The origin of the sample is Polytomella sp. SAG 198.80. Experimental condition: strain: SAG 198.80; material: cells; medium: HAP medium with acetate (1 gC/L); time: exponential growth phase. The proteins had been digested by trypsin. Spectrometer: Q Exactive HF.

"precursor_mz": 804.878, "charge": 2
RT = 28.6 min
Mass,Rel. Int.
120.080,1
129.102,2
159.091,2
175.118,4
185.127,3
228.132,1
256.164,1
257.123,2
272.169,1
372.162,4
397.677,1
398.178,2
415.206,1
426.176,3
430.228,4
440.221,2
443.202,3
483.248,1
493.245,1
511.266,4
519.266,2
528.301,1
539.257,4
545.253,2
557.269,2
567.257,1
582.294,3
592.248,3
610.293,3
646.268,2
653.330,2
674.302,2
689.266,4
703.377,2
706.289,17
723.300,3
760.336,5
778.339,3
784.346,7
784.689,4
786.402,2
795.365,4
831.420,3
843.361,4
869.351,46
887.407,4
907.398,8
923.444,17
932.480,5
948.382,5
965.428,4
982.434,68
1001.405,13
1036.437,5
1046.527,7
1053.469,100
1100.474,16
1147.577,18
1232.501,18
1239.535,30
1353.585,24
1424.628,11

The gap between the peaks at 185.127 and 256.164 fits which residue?
For a gap of 71.037, the match is alanine (A), with residue mass 71.037.

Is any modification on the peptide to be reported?
Yes, it has carbamidomethylation on C10.

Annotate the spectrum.
W immonium (159.09), y1 (175.12), b2 (185.13), b3 (256.16), internal AAN (257.12), internal ANW (372.16), y6-H2O²⁺ (426.18), internal AANW (443.20), b5-NH3 (539.26), y4 (592.25), b6-NH3 (610.29), y5-NH3 (689.27), y5 (706.29), y6 (869.35), y7 (982.43), y8-NH3 (1036.44), y8 (1053.47), y10 (1353.59), y11 (1424.63)

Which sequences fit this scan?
{"LAANWALYNC[+57.0215]QER": "very high"}

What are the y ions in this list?
y1, y4, y5, y6, y7, y8, y10 and y11.

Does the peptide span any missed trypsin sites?
No, none.